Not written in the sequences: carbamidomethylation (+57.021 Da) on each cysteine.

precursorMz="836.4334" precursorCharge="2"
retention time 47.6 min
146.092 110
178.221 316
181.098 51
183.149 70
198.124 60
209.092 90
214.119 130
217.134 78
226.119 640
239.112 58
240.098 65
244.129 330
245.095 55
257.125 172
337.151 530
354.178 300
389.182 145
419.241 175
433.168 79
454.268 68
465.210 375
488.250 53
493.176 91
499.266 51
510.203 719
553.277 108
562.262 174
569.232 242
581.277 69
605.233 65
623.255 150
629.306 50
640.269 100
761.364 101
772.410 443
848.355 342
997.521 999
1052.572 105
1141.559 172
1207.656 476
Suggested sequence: (-17.03)-QPQQPLPQPQQPFR
Certainty: secure, 99%
Alternatives: none in contention
PTMs: cyclisation to pyroglutamate on the N-terminus; Chemical formula: C76H114N22O21; Theoretical neutral mass: 1670.8529 Da; Precursor error: -0.4 ppm; Share of listed intensity explained: 38%; Bonds covered: 7 of 13; From protein: C hordein (I6TEV8); Location: 257-270; Protein's organism: Hordeum vulgare; Order taken from the database: Q1-P2, P7-P9, P12-R14
What each peak is: a2+ at 181.098 | b2+ at 209.092 | b3+ at 337.151 | int PQQ at 354.178 | y3+ at 419.241 | b4+ at 465.210 | y8++ at 499.266 | b5+ at 562.262 | b9+ at 997.521 | y10+ at 1207.656

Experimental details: Species listed for the study: Hordeum vulgare subsp. vulgare and Komagataella phaffii. No protease was used to prepare these peptides. The fragmentation method was HCD, and the measurements were made on Orbitrap Fusion Lumos.